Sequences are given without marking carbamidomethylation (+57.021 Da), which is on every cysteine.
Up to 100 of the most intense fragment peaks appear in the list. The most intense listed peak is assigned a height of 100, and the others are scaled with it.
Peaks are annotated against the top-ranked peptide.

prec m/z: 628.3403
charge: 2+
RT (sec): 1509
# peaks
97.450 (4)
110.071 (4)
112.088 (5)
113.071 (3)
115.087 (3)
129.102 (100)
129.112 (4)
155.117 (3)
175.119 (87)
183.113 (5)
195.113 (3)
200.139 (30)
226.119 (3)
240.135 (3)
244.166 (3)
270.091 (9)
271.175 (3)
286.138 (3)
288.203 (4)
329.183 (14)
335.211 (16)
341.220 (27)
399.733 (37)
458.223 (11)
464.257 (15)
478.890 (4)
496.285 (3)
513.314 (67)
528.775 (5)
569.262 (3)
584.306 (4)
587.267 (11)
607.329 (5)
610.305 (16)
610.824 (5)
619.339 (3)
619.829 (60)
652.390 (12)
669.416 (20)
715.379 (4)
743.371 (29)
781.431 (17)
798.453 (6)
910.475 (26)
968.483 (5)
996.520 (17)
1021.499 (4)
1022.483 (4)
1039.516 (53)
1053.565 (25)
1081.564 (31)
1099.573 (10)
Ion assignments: 112.088 [imm. R-NH3], 129.112 [imm. R], 175.119 [y(1)], 183.113 [b(2)-NH3], 200.139 [b(2)], 226.119 [internal PQ], 271.175 [y(2)-NH3], 288.203 [y(2)], 329.183 [b(3)], 335.211 [y(5)²⁺], 399.733 [y(6)²⁺], 458.223 [b(4)], 464.257 [y(7)²⁺], 496.285 [y(4)-NH3], 513.314 [y(4)], 528.775 [y(8)²⁺], 569.262 [b(5)-H2O], 584.306 [y(9)-NH3²⁺], 587.267 [b(5)], 619.339 [prec-H2O²⁺], 619.829 [prec-NH3²⁺], 652.390 [y(5)-NH3], 669.416 [y(5)], 743.371 [b(6)], 781.431 [y(6)-NH3], 798.453 [y(6)], 910.475 [y(7)-NH3], 968.483 [b(8)], 1039.516 [y(8)-NH3], 1053.565 [a(9)], 1081.564 [b(9)]
Ranked matches:
#1 AKEEERPQIR	0.99
Modifications: none; Monoisotopic mass: 1254.6680 Da; Mass error: -1.6 ppm; Matched intensity: 72%; Bond coverage: 7 of 9; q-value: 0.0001; From protein: Unconventional myosin-Va (Myo5a, Q99104); Location: 1188-1197; Protein's organism: Mus musculus; Order not shown by the fragments: A1-K2, P7-Q8

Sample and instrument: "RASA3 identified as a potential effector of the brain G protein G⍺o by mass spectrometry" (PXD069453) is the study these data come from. Derived from Mus musculus. Sample details: material: whole brain lysate immunoprecipitate; treatment: control IgG IP; extract: gel plug in-gel tryptic digest. The digestion used trypsin. The instrument was Q Exactive Plus.